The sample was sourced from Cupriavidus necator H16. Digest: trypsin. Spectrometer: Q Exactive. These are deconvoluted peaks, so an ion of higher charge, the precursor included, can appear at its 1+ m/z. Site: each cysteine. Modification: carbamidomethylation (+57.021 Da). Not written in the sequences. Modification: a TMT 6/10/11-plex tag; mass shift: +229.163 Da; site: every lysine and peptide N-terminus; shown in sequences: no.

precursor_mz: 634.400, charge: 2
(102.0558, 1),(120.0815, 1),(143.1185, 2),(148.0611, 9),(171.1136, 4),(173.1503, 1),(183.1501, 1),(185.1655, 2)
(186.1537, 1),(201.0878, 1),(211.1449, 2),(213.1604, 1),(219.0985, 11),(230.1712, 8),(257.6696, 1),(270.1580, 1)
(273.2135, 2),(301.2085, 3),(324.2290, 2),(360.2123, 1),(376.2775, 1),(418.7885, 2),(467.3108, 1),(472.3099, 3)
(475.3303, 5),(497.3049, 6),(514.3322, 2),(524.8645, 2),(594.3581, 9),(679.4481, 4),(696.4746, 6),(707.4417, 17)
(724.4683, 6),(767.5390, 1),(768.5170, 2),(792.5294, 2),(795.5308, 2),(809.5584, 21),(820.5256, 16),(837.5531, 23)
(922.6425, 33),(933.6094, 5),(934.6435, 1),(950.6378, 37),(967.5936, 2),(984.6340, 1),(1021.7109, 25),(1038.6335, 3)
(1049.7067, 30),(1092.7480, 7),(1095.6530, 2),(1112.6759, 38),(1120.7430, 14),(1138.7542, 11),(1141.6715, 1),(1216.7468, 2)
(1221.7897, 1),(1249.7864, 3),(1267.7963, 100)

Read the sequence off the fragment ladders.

The uncharged mass of the precursor at m/z 634.400 (2+) is 1266.785 Da.

y ladder, starting at 19.018 for water plus a proton, read from the C-terminus:
y1 148.0611: +129.0433 = E
y2 219.0985: +71.0374 = A
y? 967.5936: +748.4951 = residues not identified by this step
Gap from the last y ion to MH+: 300.20 = A with the terminal +229.16

b ladder as read from the N-terminus, with a proton (1.007) as the base:
b1 301.2085: +300.2012 = A with the terminal +229.16
b3 514.3322: +213.1237 = perhaps G + R, or N + V (order unknown)
b5 724.4683: +210.1361 = perhaps L/I + P (order unknown)
b6 837.5531: +113.0848 = L/I
b7 950.6378: +113.0847 = L/I
b8 1049.7067: +99.0689 = V
b9 1120.7430: +71.0363 = A
Step from the last b ion to MH+ less water: 129.04 = E

What the steps support is A[213.1237 Da][210.1361 Da]LLVAE; they leave the rest open. Mass does not tell L from I, so L stands for either.

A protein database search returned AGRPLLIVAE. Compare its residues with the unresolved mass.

213.1237: GR, 213.123 by calculation
210.1361: PL, 210.137 by calculation
Its calculated mass is 1266.786 Da, and the precursor gives 1266.785.

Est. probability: 0.99
Explained peaks:
148.0611,y1
219.0985,y2
967.5936,y9
301.2085,b1
514.3322,b3
724.4683,b5
837.5531,b6
950.6378,b7
1049.7067,b8
1120.7430,b9
201.0878,y2-H2O
497.3049,b3-NH3
594.3581,b4-NH3
707.4417,b5-NH3
820.5256,b6-NH3
933.6094,b7-NH3
467.3108,b7-NH3²⁺
273.2135,a1
696.4746,a5
809.5584,a6
922.6425,a7
1021.7109,a8
1092.7480,a9
1267.7963,prec
324.2290,PLL internal
102.0558,imm(E)
230.1712,whole tag